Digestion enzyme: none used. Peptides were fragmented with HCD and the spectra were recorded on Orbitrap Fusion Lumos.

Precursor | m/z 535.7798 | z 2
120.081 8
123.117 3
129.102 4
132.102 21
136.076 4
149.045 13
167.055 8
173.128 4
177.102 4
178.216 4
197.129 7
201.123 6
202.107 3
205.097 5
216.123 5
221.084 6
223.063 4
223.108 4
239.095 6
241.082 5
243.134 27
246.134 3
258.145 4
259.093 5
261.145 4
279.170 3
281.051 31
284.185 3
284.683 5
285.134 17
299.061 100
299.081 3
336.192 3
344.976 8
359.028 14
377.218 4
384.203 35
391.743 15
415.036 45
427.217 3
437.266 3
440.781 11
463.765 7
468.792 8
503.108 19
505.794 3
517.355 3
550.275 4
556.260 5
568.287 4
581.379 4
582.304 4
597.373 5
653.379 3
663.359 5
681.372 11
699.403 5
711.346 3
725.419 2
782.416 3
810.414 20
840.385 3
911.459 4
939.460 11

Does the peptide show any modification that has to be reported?
No, none.

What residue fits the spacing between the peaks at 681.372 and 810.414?
It works out to 129.042, which fits glutamate (E) (residue mass 129.043).

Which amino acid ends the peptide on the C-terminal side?
The residue is leucine or isoleucine (L/I).

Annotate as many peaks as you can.
120.081 → immonium F
132.102 → y1
243.134 → y2-H2O
261.145 → y2
285.134 → b2
384.203 → b3
427.217 → int PSLE
550.275 → b5-H2O
556.260 → int PSLEE
568.287 → b5
653.379 → a6
663.359 → b6-H2O
681.372 → b6
782.416 → a7
810.414 → b7
911.459 → a8
939.460 → b8

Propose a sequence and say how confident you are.
FHVPSLEEL, 0.99

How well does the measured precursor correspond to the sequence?
The computed m/z is 535.7795; the error is therefore +0.6 ppm.